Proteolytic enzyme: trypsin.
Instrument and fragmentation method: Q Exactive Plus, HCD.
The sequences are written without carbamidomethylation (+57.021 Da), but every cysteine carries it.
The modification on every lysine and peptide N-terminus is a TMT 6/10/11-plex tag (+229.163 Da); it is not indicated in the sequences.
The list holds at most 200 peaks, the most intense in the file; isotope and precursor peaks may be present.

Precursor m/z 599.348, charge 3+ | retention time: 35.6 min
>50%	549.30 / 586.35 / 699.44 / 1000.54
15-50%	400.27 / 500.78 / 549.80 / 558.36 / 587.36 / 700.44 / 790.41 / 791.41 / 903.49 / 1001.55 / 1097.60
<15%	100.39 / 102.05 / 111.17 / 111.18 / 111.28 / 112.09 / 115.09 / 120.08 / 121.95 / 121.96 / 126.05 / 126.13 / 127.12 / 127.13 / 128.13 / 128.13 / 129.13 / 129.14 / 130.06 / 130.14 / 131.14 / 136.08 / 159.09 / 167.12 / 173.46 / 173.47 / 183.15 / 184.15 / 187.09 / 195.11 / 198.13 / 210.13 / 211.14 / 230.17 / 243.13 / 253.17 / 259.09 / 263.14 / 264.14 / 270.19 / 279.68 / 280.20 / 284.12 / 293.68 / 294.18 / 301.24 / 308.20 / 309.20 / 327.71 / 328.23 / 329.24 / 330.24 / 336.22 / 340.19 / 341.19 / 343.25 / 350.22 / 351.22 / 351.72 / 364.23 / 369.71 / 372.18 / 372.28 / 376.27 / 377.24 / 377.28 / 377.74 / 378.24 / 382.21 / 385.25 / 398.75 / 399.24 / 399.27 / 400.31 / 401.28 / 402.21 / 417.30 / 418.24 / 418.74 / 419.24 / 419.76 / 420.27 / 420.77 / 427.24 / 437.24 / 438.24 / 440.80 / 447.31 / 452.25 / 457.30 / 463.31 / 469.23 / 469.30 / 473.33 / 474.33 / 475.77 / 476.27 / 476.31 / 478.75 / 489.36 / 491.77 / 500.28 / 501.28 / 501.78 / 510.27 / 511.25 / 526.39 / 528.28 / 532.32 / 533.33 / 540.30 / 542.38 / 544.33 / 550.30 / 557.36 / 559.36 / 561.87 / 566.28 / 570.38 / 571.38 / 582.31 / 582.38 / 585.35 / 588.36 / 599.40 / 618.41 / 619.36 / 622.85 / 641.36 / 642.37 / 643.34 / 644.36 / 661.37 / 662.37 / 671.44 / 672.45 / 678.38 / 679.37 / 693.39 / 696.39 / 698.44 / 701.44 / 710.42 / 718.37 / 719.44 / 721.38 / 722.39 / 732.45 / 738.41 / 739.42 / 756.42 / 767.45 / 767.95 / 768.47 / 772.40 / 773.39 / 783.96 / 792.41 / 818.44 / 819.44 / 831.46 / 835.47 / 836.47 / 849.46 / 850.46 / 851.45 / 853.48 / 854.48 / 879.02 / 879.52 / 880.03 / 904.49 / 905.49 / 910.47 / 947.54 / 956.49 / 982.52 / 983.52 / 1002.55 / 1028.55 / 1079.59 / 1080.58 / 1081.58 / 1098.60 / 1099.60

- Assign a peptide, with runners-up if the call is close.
  VAWLPPIEELRPF
Reliability: 99%
Competing matches: n/a

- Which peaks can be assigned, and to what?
  102.05 is imm E | 112.09 is imm R-NH3 | 120.08 is imm F | 126.13 is reporter ion | 127.12 is reporter ion | 127.13 is reporter ion | 128.13 is reporter ion | 128.13 is reporter ion | 129.13 is reporter ion | 129.14 is reporter ion | 130.14 is reporter ion | 131.14 is reporter ion | 159.09 is imm W | 167.12 is internal PP-CO | 183.15 is internal LP-CO | 184.15 is internal LP-CO 13C | 195.11 is internal PP | 211.14 is internal LP | 230.17 is whole tag | 243.13 is internal IE | 259.09 is internal EE | 263.14 is y2 | 264.14 is y2 13C | 270.19 is internal LR | 301.24 is a1 | 308.20 is internal LPP | 309.20 is internal LPP 13C | 329.24 is b1 | 330.24 is b1 13C | 340.19 is internal PIE | 341.19 is internal PIE 13C | 372.18 is internal IEE | 372.28 is a2 | 399.24 is internal ELR | 400.27 is b2 | 401.28 is b2 13C | 402.21 is y3-NH3 | 419.24 is y3 | 437.24 is internal PPIE | 438.24 is internal PPIE 13C | 452.25 is y7^2+ | 469.23 is internal PIEE | 491.77 is y8-H2O^2+ | 500.78 is y8^2+ | 501.28 is y8^2+ 13C | 501.78 is y8^2+ 13C2 | 528.28 is internal EELR | 532.32 is y4 | 533.33 is y4 13C | 540.30 is y9-H2O^2+ | 549.30 is y9^2+ | 549.80 is y9^2+ 13C | 550.30 is y9^2+ 13C2 | 558.36 is a3 | 559.36 is a3 13C | 566.28 is internal PPIEE | 582.31 is internal PIEEL | 586.35 is b3 | 587.36 is b3 13C | 588.36 is b3 13C2 | 661.37 is y5 | 662.37 is y5 13C | 671.44 is a4 | 672.45 is a4 13C | 699.44 is b4 | 700.44 is b4 13C | 701.44 is b4 13C2 | 738.41 is internal PIEELR | 739.42 is internal PIEELR 13C | 767.45 is b11^2+ | 767.95 is b11^2+ 13C | 772.40 is y6-H2O | 790.41 is y6 | 791.41 is y6 13C | 792.41 is y6 13C2 | 903.49 is y7 | 904.49 is y7 13C | 905.49 is y7 13C2 | 982.52 is y8-H2O | 983.52 is y8-H2O 13C | 1000.54 is y8 | 1001.55 is y8 13C | 1002.55 is y8 13C2 | 1079.59 is y9-H2O | 1080.58 is y9-NH3 | 1081.58 is y9-NH3 13C | 1097.60 is y9 | 1098.60 is y9 13C | 1099.60 is y9 13C2

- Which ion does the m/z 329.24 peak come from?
  The peak at m/z 329.24 is assigned to b1, which represents the first residue (V), charge 1+.

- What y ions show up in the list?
  y2, y3, y4, y5, y6, y7, y8 and y9.